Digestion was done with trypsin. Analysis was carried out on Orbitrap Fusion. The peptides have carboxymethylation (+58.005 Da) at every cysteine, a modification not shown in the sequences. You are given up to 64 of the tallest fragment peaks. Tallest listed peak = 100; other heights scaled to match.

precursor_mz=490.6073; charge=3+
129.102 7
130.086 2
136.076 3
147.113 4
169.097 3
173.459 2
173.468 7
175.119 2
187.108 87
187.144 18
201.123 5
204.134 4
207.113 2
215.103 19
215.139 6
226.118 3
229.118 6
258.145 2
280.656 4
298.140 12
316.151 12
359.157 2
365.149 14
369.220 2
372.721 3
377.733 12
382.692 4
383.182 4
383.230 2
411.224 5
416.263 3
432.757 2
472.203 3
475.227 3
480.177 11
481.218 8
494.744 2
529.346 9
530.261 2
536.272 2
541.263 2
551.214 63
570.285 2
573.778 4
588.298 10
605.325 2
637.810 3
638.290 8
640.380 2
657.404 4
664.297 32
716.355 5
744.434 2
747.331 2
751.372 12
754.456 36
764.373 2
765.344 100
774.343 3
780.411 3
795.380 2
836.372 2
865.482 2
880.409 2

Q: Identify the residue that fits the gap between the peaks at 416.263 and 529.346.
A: For a gap of 113.083, the match is leucine or isoleucine (L/I), with residue mass 113.084.

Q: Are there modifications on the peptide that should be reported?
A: No reportable modification.

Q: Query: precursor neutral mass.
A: It comes to 1468.800 Da, via (m/z − 1.00728) × 3.

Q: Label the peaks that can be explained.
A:
y1 +R: 175.119
y3 +QI: 416.263
y4 +L: 529.346
y5 +Q: 657.404
y6 +P: 754.456
y6²⁺: 377.733
b6: 588.298
b7 +Q: 716.355
y5-NH3: 640.380
y6-NH3²⁺: 369.220
y7-NH3: 865.482
b5-NH3: 472.203
b6-H2O: 570.285

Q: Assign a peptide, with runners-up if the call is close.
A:
1. TKDSGVQPQLQIR	99%
Likely also present: DVTIADCGK (2+), giving y1 147.113, y2 204.134, b2 215.103, b3 316.151, y3 365.149, y4 480.177, y5 551.214, y6 664.297, y7 765.344